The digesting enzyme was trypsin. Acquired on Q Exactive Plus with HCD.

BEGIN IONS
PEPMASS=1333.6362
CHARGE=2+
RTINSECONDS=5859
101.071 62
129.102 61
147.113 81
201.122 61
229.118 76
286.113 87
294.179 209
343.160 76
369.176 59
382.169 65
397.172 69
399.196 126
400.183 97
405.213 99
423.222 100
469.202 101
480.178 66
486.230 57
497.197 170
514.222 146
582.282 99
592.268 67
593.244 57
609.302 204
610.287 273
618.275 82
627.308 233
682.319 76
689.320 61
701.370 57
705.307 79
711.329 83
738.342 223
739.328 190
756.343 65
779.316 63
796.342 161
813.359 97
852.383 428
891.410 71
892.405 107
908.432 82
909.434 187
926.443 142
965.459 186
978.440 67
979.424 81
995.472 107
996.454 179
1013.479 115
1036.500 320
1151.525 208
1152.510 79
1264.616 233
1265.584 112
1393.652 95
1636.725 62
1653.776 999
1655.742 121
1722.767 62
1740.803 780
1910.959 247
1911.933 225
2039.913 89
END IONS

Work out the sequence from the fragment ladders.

With a charge of 2+, the precursor at m/z 1333.6362 amounts to 2665.258 Da as a neutral molecule.

Start at 19.018 (water plus a proton) and follow the y series from the C-terminus:
y1 147.113: +128.095 = K
y2 294.179: +147.066 = F
y3 423.222: +129.043 = E
y4 609.302: +186.080 = W
y5 738.342: +129.040 = E
y6 852.383: +114.041 = N
y7 965.459: +113.076 = L/I
y8 1036.500: +71.041 = A
y9 1151.525: +115.025 = D
y10 1264.616: +113.091 = L/I
y11 1393.652: +129.036 = E
y13 1653.776: +260.124 = maybe L/I + M(+15.99), or P + Y; order not shown
y14 1740.803: +87.027 = S
Beyond the last y ion, up to the whole peptide (MH+): 925.46 = an open gap

Take a proton (1.007) as the start and read the b series from the N-terminus:
b2 229.118: +228.111 = maybe D + L/I, or E + V, or M + P; order not shown
b3 343.160: +114.042 = N
b4 400.183: +57.023 = G
b5 514.222: +114.039 = N
b6 627.308: +113.086 = L/I
b7 756.343: +129.035 = E
b8 813.359: +57.016 = G
b9 926.443: +113.084 = L/I
b10 1013.479: +87.036 = S

Together the steps give [228.111 Da]NGNLEGLS[260.124 Da]ELDALNEWEFK, with each open stretch written as its mass. I and L are not distinguished.

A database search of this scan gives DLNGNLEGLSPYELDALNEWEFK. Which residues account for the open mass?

- DL: calculated 228.111, observed 228.111
- PY: calculated 260.116, observed 260.124
Peptide mass: 2665.255 Da (calculated).

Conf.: firm
Ions assigned: 1653.776 (y13), 1740.803 (y14), 852.383 (y6), 1036.500 (y8), 610.287 (b6-NH3), 627.308 (b6), 1264.616 (y10), 738.342 (y5), 294.179 (y2), 1151.525 (y9), 609.302 (y4), 739.328 (b7-NH3), 909.434 (b9-NH3), 965.459 (y7), 996.454 (b10-NH3), 497.197 (b5-NH3), 796.342 (b8-NH3), 514.222 (b5), 926.443 (b9), 399.196 (int(LNGN)), 1013.479 (b10), 995.472 (b10-H2O), 423.222 (y3), 405.213 (y3-H2O), 813.359 (b8), 400.183 (b4), 1393.652 (y11), 2039.913 (y17), 286.113 (int(NGN)), 908.432 (b9-H2O), 618.275 (int(PYELD)), 147.113 (y1), 343.160 (b3), 229.118 (b2), 592.268 (y4-NH3), 756.343 (b7), 382.169 (b4-H2O), 1636.725 (y13-NH3), 1722.767 (y14-H2O), 201.122 (a2), 129.102 (y1-H2O), 486.230 (a5)